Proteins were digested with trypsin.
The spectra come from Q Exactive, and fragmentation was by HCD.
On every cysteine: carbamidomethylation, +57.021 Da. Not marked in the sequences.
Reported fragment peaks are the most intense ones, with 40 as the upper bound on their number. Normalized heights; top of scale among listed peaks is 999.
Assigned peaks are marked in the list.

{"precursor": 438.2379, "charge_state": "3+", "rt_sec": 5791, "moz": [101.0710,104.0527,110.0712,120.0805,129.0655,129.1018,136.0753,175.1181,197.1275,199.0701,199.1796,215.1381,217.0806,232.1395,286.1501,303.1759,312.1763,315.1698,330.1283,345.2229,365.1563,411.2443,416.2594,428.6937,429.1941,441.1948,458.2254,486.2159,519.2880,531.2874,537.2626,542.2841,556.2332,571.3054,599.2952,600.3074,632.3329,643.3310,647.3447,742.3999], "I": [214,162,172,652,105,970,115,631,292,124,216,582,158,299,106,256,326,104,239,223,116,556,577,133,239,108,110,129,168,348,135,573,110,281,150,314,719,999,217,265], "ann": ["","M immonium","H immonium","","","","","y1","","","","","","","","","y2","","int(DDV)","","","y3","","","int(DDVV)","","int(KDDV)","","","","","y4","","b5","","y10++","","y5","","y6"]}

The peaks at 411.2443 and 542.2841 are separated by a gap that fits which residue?
The spacing comes out at 131.0398. That corresponds to methionine (M), residue mass 131.0405.

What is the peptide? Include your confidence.
IKDDVVTMVHR
Reliability: high, 99%
Competing matches: -

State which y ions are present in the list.
y1, y2, y3, y4, y5, y6 and y10.

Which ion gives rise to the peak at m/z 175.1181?
It is y1 at m/z 175.1181: the last residue (R), charge 1+.

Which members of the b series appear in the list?
b5.

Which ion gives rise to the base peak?
m/z 643.3310 is y5: the last 5 residues (TMVHR), charge 1+.